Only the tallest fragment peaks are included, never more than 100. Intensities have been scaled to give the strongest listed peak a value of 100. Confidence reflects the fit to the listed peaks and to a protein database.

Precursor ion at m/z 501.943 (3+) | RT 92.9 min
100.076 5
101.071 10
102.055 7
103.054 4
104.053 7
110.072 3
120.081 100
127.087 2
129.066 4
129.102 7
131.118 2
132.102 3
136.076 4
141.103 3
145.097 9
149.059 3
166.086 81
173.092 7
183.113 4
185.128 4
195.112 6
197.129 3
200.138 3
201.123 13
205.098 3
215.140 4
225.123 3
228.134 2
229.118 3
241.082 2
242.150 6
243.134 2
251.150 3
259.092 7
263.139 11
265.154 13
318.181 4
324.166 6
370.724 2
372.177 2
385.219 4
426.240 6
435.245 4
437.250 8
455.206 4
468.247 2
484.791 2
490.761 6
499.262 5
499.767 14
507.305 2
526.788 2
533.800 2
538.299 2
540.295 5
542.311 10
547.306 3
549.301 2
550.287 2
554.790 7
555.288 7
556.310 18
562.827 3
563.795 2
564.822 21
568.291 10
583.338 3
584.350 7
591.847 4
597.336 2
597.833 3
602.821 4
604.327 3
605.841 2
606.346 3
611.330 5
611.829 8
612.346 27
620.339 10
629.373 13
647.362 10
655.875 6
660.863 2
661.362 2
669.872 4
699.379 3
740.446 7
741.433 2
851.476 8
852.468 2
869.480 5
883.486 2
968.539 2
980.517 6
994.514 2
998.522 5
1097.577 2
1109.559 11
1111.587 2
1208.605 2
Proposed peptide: DIRNLKEELQVF
Chance of being right: 99%
Mods: none
Elemental formula: C67H110N18O21
Monoisotopic mass: 1502.8093 Da
Cleavages seen: 10 of 11
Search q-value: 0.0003
Protein match: pre-mRNA 3' end processing protein WDR33 (WDR33, Q9C0J8)
Taxon: Homo sapiens
Observed mass: 1502.807 Da
Ion assignments:
101.07,immonium Q
102.06,immonium E
120.08,immonium F
166.09,y1
200.14,NL-CO internal
201.12,a2
215.14,EL-CO internal
225.12,EL-H2O internal
228.13,NL internal
229.12,b2
241.08,EE-H2O internal
242.15,LQ internal
243.13,EL internal
259.09,EE internal
265.15,y2
370.72,b6²⁺
372.18,EEL internal
385.22,b3
426.24,b7-H2O²⁺
435.25,b7²⁺
490.76,b8-H2O²⁺
499.26,b4
499.77,b8²⁺
547.31,b9-H2O²⁺
556.31,b9²⁺
584.35,a5
611.33,b10-H2O²⁺
611.83,b10-NH3²⁺
612.35,b5
620.34,b10²⁺
660.86,b11-H2O²⁺
661.36,b11-NH3²⁺
669.87,b11²⁺
740.45,b6
851.48,b7-H2O
869.48,b7
980.52,b8-H2O
998.52,b8

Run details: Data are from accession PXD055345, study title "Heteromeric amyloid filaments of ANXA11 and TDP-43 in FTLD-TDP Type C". The specimen is from Homo sapiens. Protease for the digest: chymotrypsin. Measured on Q Exactive Plus (HCD).